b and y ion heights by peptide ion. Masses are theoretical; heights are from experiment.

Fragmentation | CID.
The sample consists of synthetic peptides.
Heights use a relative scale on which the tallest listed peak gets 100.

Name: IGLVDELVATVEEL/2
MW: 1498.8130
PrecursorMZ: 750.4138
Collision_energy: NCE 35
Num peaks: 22
261.14 2 y2
284.20 1 b3
383.27 5 b4
390.19 15 y3
489.26 22 y4
498.29 2 b5
590.30 30 y5
627.33 21 b6
661.34 84 y6
740.42 12 b7
760.41 6 y7
839.49 100 b8
873.49 5 y8
910.52 36 b9
1002.54 2 y9
1011.57 32 b10
1110.64 24 b11
1117.56 6 y10
1216.63 1 y11
1239.68 18 b12
1368.73 7 b13
1386.74 1 y13

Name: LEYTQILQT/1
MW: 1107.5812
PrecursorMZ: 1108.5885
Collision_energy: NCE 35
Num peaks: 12
361.21 1 y3
406.20 3 b3
474.29 2 y4
507.24 2 b4
602.35 8 y5
635.30 15 b5
703.40 9 y6
748.39 71 b6
861.47 72 b7
866.46 4 y7
989.53 100 b8
995.50 1 y8

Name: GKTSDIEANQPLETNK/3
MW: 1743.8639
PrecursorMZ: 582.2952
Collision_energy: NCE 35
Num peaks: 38
186.12 2 b2
245.12 1 b5²⁺
261.16 2 y2
287.17 1 b3
301.66 1 b6²⁺
351.20 35 y6²⁺
362.20 7 y3
366.18 1 b7²⁺
374.20 2 b4
401.70 4 b8²⁺
415.22 4 y7²⁺
458.72 9 b9²⁺
472.25 7 y8²⁺
489.23 3 b5
491.25 8 y4
507.76 10 y9²⁺
522.75 74 b10²⁺
572.29 14 y10²⁺
602.31 9 b6
604.33 5 y5
627.82 5 b12²⁺
628.83 3 y11²⁺
686.34 2 y12²⁺
692.34 9 b13²⁺
701.38 100 y6
729.86 1 y13²⁺
731.36 12 b7
742.86 5 b14²⁺
780.38 3 y14²⁺
799.89 4 b15²⁺
802.39 9 b8
829.44 6 y7
916.44 7 b9
943.48 4 y8
1014.52 1 y9
1044.50 12 b10
1143.56 1 y10
1254.63 1 b12

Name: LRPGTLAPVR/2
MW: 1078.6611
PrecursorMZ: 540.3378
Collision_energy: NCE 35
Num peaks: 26
175.12 7 y1
263.16 1 b5²⁺
270.19 21 b2
274.19 1 y2
278.18 1 y5²⁺
319.70 2 b6²⁺
355.22 3 b7²⁺
357.22 1 y7²⁺
367.25 1 b3
371.24 5 y3
403.75 3 b8²⁺
405.75 10 y8²⁺
424.27 1 b4
442.28 6 y4
453.28 1 b9²⁺
483.80 4 y9²⁺
525.31 3 b5
555.36 4 y5
638.40 4 b6
656.41 3 y6
709.44 21 b7
713.43 4 y7
806.49 1 b8
810.48 100 y8
905.56 20 b9
966.58 1 y9

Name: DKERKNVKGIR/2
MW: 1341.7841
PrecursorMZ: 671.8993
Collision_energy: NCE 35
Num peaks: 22
244.13 12 b2
288.20 27 y2
329.19 4 b5²⁺
345.22 4 y3
373.17 22 b3
386.21 8 b6²⁺
435.74 13 b7²⁺
473.32 7 y4
499.79 18 b8²⁺
528.30 100 b9²⁺
529.27 20 b4
550.34 4 y9²⁺
572.39 24 y5
657.37 96 b5
686.43 9 y6
771.41 7 b6
870.48 8 b7
970.63 2 y8
998.57 6 b8
1055.60 16 b9
1099.67 8 y9
1168.68 23 b10

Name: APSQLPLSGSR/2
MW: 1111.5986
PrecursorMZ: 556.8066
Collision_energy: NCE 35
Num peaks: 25
169.10 1 b2
175.12 2 y1
256.13 2 b3
260.15 1 y5²⁺
262.15 1 y2
308.67 1 y6²⁺
319.17 3 y3
365.22 1 y7²⁺
384.19 9 b4
406.20 5 y4
429.25 1 y8²⁺
472.76 4 y9²⁺
497.27 26 b5
519.29 2 y5
521.29 35 y10²⁺
594.32 1 b6
616.34 100 y6
707.41 2 b7
729.43 29 y7
794.44 2 b8
851.46 1 b9
857.48 5 y8
938.49 1 b10
944.52 14 y9
1041.57 1 y10

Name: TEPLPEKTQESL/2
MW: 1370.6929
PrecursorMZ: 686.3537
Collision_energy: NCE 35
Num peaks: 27
219.13 1 y2
231.10 3 b2
328.15 2 b3
348.18 1 y3
353.19 1 y6²⁺
398.22 1 b7²⁺
417.71 1 y7²⁺
441.23 8 b4
466.24 8 y8²⁺
476.24 1 y4
512.77 1 b9²⁺
538.29 1 b5
571.31 100 y10²⁺
577.28 3 y5
577.29 3 b10²⁺
620.81 7 b11²⁺
667.33 1 b6
705.38 1 y6
795.42 1 b7
834.42 1 y7
896.47 1 b8
931.47 35 y8
1024.53 2 b9
1044.56 1 y9
1141.61 8 y10
1153.57 3 b10
1240.61 1 b11